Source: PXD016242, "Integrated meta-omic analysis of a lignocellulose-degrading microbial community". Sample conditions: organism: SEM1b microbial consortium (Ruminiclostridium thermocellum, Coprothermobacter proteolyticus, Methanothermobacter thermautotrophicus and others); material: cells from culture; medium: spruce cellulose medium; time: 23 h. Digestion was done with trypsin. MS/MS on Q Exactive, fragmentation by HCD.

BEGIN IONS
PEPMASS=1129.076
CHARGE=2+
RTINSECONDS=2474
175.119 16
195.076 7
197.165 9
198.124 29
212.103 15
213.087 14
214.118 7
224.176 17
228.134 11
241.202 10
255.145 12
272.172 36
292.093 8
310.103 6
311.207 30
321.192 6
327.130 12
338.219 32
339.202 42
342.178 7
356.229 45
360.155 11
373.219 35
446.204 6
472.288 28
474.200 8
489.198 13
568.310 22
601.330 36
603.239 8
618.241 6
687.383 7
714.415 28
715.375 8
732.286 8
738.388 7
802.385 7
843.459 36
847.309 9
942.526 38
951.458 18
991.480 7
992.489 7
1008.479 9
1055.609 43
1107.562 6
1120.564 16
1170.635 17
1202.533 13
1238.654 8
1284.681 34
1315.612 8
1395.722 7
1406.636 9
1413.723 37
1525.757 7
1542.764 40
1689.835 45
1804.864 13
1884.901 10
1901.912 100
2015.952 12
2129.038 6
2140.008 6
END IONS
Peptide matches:
* KINPDFEENDIVEIEVTPR [very high]
Molecular formula: C99H157N25O35 | Bonds covered: 18 of 18 | Measured neutral mass: 2256.137 Da | Order not fixed by the main ion series: none
Peaks accounted for: y1 = 175.119; y2 = 272.172; y3 = 373.219; y4 = 472.288; y5 = 601.330; y6 = 714.415; y7 = 843.459; y8 = 942.526; y9 = 1055.609; y10 = 1170.635; y11 = 1284.681; y12 = 1413.723; y13 = 1542.764; y14 = 1689.835; y15 = 1804.864; y16 = 1901.912; y16²⁺ = 951.458; y17 = 2015.952; y17²⁺ = 1008.479; y18 = 2129.038; b3 = 356.229; b5 = 568.310; b6 = 715.375; b10 = 1202.533; b11 = 1315.612; y2-NH3 = 255.145; y12-H2O = 1395.722; b2-H2O = 224.176; b3-H2O = 338.219; b3-NH3 = 339.202; a6 = 687.383; precursor-NH3²⁺ = 1120.564; internal NP = 212.103; internal PD = 213.087; internal IN = 228.134; internal NPD = 327.130; internal PDF = 360.155; internal NPDF = 474.200; internal PDFE = 489.198; internal PDFEE = 618.241; internal PDFEEN = 732.286